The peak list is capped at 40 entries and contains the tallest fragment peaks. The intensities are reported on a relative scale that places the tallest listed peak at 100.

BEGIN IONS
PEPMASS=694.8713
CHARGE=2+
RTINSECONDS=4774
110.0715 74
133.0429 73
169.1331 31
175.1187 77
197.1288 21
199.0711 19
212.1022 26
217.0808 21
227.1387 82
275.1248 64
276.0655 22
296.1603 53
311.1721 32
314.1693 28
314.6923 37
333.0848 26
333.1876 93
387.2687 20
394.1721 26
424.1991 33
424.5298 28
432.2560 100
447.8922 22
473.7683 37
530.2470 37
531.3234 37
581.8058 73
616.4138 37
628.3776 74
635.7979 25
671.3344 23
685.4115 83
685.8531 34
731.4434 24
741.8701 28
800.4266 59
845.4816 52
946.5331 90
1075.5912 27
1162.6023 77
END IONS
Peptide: (+27.99)-VVSETNDTKVLR
Estimated confidence: 85%
Alternative assignments: another sequence or form [15%]
Modifications: formylation on the N-terminus; Formula: C58H101N17O22; Theoretical neutral mass: 1387.7307 Da; Share of listed intensity explained: 36%; Cleavages seen: 8 of 11; Source protein: Keratin, type I cytoskeletal 18 (KRT18, P05783); Protein positions: 418-429; Protein's organism: Homo sapiens; Residues the ladder does not order: V1-V2, T8-K9, V10-L11
Peak labels:
* 946.5331 = y8
* 227.1387 = b2
* 1162.6023 = y10
* 175.1187 = y1
* 581.8058 = y10²⁺
* 296.1603 = b3-H2O
* 845.4816 = y7
* 473.7683 = y8²⁺
* 616.4138 = y5
* 314.1693 = b3
* 731.4434 = y6
* 387.2687 = y3

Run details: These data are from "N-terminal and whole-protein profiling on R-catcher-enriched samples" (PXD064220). The sample derives from Homo sapiens. Sample details: material: cell line lysate, R-catcher-enriched proteins; treatment: R-catcher pull-down (N-terminal arginylation binder); extract: whole-protein tryptic digest, high-pH RPLC fractionated; fraction: high-pH fraction 09. Proteins were subjected to digestion with trypsin. Mass spectrometer Q Exactive, fragmentation HCD.